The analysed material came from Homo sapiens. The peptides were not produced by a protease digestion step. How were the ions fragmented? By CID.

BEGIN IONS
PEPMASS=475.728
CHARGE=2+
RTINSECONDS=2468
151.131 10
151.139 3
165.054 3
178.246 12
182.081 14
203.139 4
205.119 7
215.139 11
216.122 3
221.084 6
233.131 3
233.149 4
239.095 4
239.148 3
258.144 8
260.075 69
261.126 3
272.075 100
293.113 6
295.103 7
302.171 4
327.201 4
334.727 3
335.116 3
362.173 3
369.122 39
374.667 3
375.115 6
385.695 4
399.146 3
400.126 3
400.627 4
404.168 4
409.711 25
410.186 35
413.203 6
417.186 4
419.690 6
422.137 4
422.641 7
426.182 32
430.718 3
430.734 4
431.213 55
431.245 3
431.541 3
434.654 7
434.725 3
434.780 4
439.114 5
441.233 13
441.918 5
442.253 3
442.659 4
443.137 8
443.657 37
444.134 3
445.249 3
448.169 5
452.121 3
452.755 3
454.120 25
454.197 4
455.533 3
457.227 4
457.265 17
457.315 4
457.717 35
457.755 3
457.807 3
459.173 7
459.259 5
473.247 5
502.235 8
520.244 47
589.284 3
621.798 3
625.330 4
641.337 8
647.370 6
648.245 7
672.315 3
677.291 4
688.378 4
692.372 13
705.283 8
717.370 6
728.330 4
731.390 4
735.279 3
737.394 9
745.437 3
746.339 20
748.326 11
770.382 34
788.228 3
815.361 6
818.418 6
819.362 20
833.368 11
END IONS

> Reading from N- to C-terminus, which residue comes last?
V, that is, valine.

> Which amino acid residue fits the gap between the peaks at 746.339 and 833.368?
The step is 87.029; serine (S) has residue mass 87.032 and matches it.

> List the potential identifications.
M(+15.99)LTGTPESV 0.99

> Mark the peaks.
* 205.12 = y2
* 233.13 = a2
* 261.13 = b2
* 362.17 = b3
* 413.20 = y4-H2O
* 431.21 = y4
* 502.24 = b5-H2O
* 520.24 = b5
* 589.28 = y6
* 672.32 = y7-H2O
* 728.33 = b7-H2O
* 746.34 = b7
* 815.36 = b8-H2O
* 833.37 = b8